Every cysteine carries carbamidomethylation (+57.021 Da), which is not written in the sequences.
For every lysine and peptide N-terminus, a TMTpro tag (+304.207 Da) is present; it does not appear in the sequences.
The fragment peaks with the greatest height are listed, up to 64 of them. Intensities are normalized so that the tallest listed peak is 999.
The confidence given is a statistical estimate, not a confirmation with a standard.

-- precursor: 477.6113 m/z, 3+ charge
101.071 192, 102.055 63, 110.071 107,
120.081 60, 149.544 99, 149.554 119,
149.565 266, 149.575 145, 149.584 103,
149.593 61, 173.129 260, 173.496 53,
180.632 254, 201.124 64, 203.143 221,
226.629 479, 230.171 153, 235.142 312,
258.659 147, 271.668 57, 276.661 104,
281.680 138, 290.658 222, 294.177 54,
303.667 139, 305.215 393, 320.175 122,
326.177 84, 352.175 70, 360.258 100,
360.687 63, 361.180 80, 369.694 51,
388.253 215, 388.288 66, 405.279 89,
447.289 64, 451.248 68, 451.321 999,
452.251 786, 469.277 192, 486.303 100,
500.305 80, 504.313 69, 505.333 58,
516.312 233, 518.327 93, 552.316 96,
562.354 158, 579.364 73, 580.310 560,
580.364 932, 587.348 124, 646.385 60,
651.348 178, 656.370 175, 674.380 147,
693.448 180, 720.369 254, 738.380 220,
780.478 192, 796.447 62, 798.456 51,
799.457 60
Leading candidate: M(ox)QASIEK
Assignment confidence: high
Modifications: oxidation on M1
Formula: C49[13C]14H109N11[15N]4O19S
Calculated monoisotopic mass: 1429.8096 Da
Share of listed intensity explained: 54%
Cleavages seen: 6 of 6
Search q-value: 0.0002
Species: Mus musculus
Stretches of unproven order: none
Peaks accounted for:
Imm-Q: 101.071
Imm-E: 102.055
int SI-CO: 173.129
int SI: 201.124
y2-H2O²⁺: 281.680
cleaved tag: 305.215
y1: 451.321
b1: 452.251
b2-CH4SO: 516.312
a2: 552.316
y2-H2O: 562.354
b2: 580.310
y2: 580.364
b3-CH4SO: 587.348
b3: 651.348
b4-CH4SO: 674.380
y3: 693.448
b4-H2O: 720.369
b4: 738.380
y4: 780.478

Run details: Sampled organism(s): Mus musculus. The protease here was trypsin. MS/MS on Orbitrap Fusion, fragmentation by HCD.